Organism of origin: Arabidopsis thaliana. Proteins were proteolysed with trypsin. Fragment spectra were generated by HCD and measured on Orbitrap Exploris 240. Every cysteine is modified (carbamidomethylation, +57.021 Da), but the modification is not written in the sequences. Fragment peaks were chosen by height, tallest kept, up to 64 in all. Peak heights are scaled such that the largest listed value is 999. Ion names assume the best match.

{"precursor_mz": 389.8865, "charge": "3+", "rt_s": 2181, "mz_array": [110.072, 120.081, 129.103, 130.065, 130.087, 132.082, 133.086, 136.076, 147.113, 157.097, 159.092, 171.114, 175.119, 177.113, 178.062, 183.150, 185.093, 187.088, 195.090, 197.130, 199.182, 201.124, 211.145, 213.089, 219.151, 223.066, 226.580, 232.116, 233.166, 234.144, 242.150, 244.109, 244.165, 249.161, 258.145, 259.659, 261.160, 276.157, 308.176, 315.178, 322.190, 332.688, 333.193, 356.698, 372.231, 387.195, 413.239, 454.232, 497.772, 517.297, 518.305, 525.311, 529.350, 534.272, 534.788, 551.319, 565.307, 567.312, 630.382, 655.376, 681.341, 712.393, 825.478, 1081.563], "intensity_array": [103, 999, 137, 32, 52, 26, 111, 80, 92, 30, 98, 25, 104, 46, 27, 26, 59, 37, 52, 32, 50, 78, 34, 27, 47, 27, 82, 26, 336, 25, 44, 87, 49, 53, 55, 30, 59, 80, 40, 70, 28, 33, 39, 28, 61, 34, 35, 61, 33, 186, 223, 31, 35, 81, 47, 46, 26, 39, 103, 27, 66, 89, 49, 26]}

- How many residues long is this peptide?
  Residues: 10.

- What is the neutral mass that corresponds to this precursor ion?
  Subtract 1.00728 from the m/z and multiply the result by 3: 1166.638 Da.

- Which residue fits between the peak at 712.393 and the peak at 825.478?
  The difference is 113.085, which corresponds to leucine or isoleucine (L/I), residue mass 113.084.

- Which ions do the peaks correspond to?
  110.072 -> H immonium; 120.081 -> F immonium; 129.103 -> a2+; 157.097 -> b2+; 159.092 -> W immonium; 171.114 -> int(LG); 175.119 -> y1+; 197.130 -> int(PV); 244.109 -> int(GW); 259.659 -> y4++; 315.178 -> a3+; 322.190 -> y2+; 356.698 -> y6++; 413.239 -> y7++; 497.772 -> y8-NH3++; 518.305 -> y4+; 534.788 -> y9++; 655.376 -> y5+; 712.393 -> y6+; 825.478 -> y7+

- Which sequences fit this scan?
  VGWLGHPVFR 99%

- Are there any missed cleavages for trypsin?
  None.

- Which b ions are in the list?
  b2.

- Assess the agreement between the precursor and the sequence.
  The error is +2.4 ppm, given a calculated m/z of 389.8856.

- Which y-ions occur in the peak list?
  y1, y2, y4, y5, y6, y7 and y9.